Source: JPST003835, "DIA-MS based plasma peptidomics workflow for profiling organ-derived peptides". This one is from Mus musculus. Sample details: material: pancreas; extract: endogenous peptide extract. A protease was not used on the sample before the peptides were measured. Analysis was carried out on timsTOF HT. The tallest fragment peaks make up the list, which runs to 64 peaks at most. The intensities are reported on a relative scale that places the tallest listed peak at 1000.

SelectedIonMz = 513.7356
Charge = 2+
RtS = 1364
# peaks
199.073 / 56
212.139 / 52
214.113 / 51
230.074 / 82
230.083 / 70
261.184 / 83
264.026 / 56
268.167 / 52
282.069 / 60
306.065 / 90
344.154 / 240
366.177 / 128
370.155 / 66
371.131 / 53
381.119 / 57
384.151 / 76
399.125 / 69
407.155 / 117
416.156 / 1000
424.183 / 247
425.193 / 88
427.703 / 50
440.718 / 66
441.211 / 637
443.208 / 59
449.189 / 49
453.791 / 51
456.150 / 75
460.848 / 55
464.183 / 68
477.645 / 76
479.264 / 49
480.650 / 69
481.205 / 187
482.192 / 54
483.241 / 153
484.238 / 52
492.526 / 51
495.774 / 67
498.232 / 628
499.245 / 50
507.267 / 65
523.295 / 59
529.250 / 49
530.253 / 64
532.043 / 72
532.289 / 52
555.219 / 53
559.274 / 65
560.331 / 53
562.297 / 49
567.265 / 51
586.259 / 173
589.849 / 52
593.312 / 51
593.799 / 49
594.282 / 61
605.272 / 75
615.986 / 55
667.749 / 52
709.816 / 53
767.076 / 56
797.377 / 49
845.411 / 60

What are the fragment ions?
230.074 = b2+, 268.167 = int(IGP), 344.154 = y3+, 366.177 = int(GPPN), 399.125 = b3-NH3+, 416.156 = b3+, 424.183 = y4-NH3+, 441.211 = y4+, 481.205 = y5-NH3+, 498.232 = y5+, 529.250 = b4+, 586.259 = b5+, 594.282 = y6-NH3+

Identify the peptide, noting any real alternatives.
NDWIGPPNN, probability 99%